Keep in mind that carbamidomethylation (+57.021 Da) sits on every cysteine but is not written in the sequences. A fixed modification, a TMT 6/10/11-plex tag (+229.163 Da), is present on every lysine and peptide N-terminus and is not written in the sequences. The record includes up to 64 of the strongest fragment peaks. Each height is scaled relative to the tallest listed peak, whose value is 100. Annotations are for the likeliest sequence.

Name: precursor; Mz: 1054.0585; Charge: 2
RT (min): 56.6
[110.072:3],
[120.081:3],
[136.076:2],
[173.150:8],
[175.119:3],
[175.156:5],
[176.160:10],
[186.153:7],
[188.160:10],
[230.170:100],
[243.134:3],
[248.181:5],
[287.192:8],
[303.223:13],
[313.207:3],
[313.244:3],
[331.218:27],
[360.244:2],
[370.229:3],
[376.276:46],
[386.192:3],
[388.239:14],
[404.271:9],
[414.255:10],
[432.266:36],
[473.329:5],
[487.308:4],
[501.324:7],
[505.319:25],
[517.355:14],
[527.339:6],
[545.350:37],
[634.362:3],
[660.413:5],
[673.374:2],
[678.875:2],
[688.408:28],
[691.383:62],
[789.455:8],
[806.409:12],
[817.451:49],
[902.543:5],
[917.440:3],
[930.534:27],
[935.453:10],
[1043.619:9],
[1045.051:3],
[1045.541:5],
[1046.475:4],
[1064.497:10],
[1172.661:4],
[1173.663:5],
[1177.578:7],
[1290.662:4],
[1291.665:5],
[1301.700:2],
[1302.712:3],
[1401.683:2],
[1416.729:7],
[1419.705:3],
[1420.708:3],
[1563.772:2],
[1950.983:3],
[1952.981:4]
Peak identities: 376.276 y(1), 505.319 y(2), 634.362 y(3), 691.383 y(4), 806.409 y(5), 935.453 y(6), 1064.497 y(7), 1177.578 y(8), 1290.662 y(9), 1419.705 y(10), 331.218 b(1), 432.266 b(2), 545.350 b(3), 688.408 b(4), 817.451 b(5), 930.534 b(6), 1043.619 b(7), 1172.661 b(8), 1301.700 b(9), 1416.729 b(10), 487.308 y(2)-18, 673.374 y(4)-18, 917.440 y(6)-18, 1046.475 y(7)-18, 1401.683 y(10)-18, 414.255 b(2)-18, 527.339 b(3)-18, 303.223 a(1), 404.271 a(2), 517.355 a(3), 660.413 a(4), 789.455 a(5), 902.543 a(6), 1045.051 p-18^2, 1045.541 p-17^2, 243.134 internal EL, 386.192 internal LE(me)E, 230.170 cleaved tag, 1173.663 b(8) M+1, 1291.665 y(9) M+1, 1302.712 b(9) M+1, 1420.708 y(10) M+1
Likeliest peptide: TTLE(me)ELLEEDGEEK
Certainty: 90%
Molecular formula: C85[13C]8H153N17[15N]2O35
Precursor error: +1.8 ppm
Backbone bonds with an ion: 13 of 13
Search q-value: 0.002
Protein's organism: Mus musculus
Precursor neutral mass: 2106.102 Da

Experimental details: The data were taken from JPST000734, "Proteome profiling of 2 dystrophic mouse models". Taxonomy: Mus musculus. The sample: strain: C57BL/6 background; material: tibialis anterior muscle; health: mixed: healthy and Duchenne muscular dystrophy models; multiplexed genotypes: wild type, mdx, mdx52 (3 mice each); fraction: IEF fraction 14. Digestion: trypsin. Instrument and fragmentation method: Q Exactive, HCD.